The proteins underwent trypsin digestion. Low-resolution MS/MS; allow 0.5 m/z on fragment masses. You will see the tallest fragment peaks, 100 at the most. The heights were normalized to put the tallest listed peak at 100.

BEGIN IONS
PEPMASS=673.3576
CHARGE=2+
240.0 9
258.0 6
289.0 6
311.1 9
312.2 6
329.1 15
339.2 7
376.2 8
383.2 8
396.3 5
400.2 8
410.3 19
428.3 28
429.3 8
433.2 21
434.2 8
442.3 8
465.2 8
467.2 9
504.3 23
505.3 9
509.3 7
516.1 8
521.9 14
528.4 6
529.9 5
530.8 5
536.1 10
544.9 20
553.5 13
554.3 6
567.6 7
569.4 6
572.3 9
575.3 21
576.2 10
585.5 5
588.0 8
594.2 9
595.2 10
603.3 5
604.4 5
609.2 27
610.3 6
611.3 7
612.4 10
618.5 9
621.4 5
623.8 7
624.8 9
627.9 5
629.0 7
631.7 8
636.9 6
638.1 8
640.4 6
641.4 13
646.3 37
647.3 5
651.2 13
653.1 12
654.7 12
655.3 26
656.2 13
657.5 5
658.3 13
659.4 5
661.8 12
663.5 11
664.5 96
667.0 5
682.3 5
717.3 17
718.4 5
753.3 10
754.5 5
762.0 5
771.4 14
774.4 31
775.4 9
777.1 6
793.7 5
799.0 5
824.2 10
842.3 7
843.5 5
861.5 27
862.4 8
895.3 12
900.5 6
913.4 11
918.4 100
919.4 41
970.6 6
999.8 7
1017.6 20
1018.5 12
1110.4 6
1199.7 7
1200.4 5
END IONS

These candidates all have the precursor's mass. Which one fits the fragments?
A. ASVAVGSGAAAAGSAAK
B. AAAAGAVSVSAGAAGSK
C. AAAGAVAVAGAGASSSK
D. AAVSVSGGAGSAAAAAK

Select A (ASVAVGSGAAAAGSAAK). Matched b and y ion counts: 25 for A, 6 for B, 6 for C and 13 for D.

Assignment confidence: 99%
Fragment ions: b3-H2O 240.0, y3 289.0, b4-H2O 311.1, b4 329.1, y4 376.2, a5 400.2, b5-H2O 410.3, b5 428.3, b5 13C 429.3, y5 433.2, y5 13C 434.2, b6-H2O 467.2, y6 504.3, y6 13C 505.3, y13^2 509.3, y14^2 544.9, b7 572.3, y7 575.3, y7 13C 576.2, b8-H2O 611.3, y8 646.3, y8 13C 647.3, prec-H2O^2 664.5, b9-H2O 682.3, y9 717.3, y9 13C 718.4, b10 771.4, y10 774.4, y10 13C 775.4, b11 842.3, y11 861.5, y11 13C 862.4, y12-H2O 900.5, b12 913.4, y12 918.4, y12 13C 919.4, b13 970.6, y13 1017.6, y13 13C 1018.5, b16 1199.7